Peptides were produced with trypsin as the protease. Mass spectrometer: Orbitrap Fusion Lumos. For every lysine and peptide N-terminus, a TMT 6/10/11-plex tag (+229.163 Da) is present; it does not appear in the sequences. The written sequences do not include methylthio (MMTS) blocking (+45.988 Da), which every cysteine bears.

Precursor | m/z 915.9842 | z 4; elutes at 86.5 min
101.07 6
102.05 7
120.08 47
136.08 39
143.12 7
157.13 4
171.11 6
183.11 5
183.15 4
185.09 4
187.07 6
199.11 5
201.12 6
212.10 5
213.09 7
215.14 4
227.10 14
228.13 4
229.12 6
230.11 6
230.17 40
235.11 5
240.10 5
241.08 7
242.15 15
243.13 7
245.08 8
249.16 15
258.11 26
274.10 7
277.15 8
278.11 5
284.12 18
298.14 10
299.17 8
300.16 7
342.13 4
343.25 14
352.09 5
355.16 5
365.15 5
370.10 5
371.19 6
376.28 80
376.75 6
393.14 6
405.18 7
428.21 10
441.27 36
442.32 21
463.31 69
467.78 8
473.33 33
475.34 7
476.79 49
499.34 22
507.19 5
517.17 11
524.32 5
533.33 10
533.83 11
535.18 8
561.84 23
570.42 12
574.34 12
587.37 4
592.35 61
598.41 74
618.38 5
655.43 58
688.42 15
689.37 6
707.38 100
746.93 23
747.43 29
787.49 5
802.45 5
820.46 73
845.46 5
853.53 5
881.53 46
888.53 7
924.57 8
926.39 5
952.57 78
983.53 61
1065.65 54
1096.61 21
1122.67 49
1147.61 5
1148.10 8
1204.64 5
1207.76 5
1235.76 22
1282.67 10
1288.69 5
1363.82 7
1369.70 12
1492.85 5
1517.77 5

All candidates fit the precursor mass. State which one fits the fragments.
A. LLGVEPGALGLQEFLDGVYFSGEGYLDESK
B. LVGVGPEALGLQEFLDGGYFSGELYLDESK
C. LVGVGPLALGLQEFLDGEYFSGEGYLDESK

Answer: B
Counting the matched b and y ions gives 7 for A, 21 for B and 11 for C.

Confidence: secure, 99%
Peak assignments:
| m/z | ion |
|---|---|
| 707.38 | y4 |
| 376.28 | y1 |
| 952.57 | b8 |
| 598.41 | b4 |
| 820.46 | y5 |
| 463.31 | y2 |
| 592.35 | y3 |
| 983.53 | y6 |
| 655.43 | b5 |
| 1065.65 | b9 |
| 1122.67 | b10 |
| 120.08 | imm(F) |
| 881.53 | b7 |
| 230.17 | whole tag |
| 136.08 | imm(Y) |
| 258.11 | internal QE |
| 1235.76 | b11 |
| 499.34 | b3 |
| 442.32 | b2 |
| 1096.61 | y7 |
| 284.12 | internal GPE |
| 242.15 | internal LQ |
| 249.16 | internal LY-CO |
| 343.25 | b1 |
| 227.10 | internal PE |
| 574.34 | y3-H2O |
| 1369.70 | y10 |
| 570.42 | a4 |
| 298.14 | internal PEA |
| 428.21 | internal GLQE |
| 1282.67 | y9 |
| 299.17 | internal GLQ |
| 245.08 | internal DE |
| 924.57 | a8 |
| 277.15 | internal LY |
| 143.12 | internal LG-CO |
| 102.05 | imm(E) |
| 405.18 | internal QEF |
| 274.10 | internal SGE |
| 1363.82 | b12 |
| 243.13 | internal EL |
| 300.16 | internal GEL |
| 371.19 | internal LQE |
| 201.12 | internal LD-CO |
| 101.07 | imm(Q) |
| 171.11 | internal LG |
| 230.11 | internal QE-CO |
| 393.14 | internal DGGY |
| 689.37 | y4-H2O |
| 187.07 | internal GE |
| 229.12 | internal LD |
| 1207.76 | a11 |
| 1492.85 | b13 |
| 240.10 | internal QE-H2O |
| 355.16 | internal GPEA |
| 853.53 | a7 |
| 199.11 | internal PE-CO |
| 278.11 | internal GGY |
| 802.45 | y5-H2O |
| 235.11 | internal FS |
| 215.14 | internal EL-CO |